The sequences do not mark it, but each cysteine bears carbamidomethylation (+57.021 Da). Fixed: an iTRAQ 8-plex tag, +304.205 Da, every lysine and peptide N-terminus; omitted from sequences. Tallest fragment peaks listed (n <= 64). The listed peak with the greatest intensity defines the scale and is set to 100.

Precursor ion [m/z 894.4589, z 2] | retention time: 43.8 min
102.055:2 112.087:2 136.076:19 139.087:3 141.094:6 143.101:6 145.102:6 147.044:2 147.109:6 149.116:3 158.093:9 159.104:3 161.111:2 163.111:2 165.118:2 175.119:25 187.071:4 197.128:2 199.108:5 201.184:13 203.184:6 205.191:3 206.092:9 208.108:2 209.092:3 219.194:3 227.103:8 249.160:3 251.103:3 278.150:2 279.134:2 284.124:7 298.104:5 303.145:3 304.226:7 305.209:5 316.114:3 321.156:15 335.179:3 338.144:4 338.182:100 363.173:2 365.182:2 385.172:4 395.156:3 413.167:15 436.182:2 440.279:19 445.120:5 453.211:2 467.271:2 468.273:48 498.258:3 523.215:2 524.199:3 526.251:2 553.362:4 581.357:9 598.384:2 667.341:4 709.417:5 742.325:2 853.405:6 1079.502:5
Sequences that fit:
1) YIQPEGEITDYR (confidence 0.99)
Error: -0.7 ppm
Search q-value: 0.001
Order not shown by the fragments: P4-E5, G6-E7, I8-T9
Fragment assignments:
102.055 2 imm E
112.087 2 imm R-NH3
136.076 19 imm Y
139.087 3 none
141.094 6 none
143.101 6 none
145.102 6 none
147.044 2 none
147.109 6 none
149.116 3 none
158.093 9 y1-NH3
159.104 3 none
161.111 2 none
163.111 2 none
165.118 2 none
175.119 25 y1
187.071 4 int. EG
197.128 2 none
199.108 5 int. PE-CO
201.184 13 none
203.184 6 none
205.191 3 none
206.092 9 none
208.108 2 none
209.092 3 int. PE-H2O
219.194 3 none
227.103 8 int. PE
249.160 3 none
251.103 3 none
278.150 2 none
279.134 2 none
284.124 7 int. PEG
298.104 5 int. EGE-H2O
303.145 3 none
304.226 7 none
305.209 5 tag ion
316.114 3 int. EGE
321.156 15 y2-NH3
335.179 3 none
338.144 4 none
338.182 100 y2
363.173 2 none
365.182 2 none
385.172 4 none
395.156 3 none
413.167 15 int. PEGE
436.182 2 y3-NH3
440.279 19 a1
445.120 5 none
453.211 2 y3
467.271 2 none
468.273 48 b1
498.258 3 none
523.215 2 none
524.199 3 none
526.251 2 int. PEGEI
553.362 4 a2
581.357 9 b2
598.384 2 none
667.341 4 y5
709.417 5 b3
742.325 2 none
853.405 6 y7
1079.502 5 y9

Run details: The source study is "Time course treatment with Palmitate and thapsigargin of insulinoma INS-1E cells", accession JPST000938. Sampled organism(s): Rattus rattus. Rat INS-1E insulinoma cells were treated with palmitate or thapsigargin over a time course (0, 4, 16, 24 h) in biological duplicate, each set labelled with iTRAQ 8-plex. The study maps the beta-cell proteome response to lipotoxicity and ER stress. Experimental condition: material: INS-1E insulinoma cells; strain: INS-1E. Peptides were generated by digestion with trypsin. Mass spectrometer: LTQ Orbitrap Velos. Fragmentation method: HCD.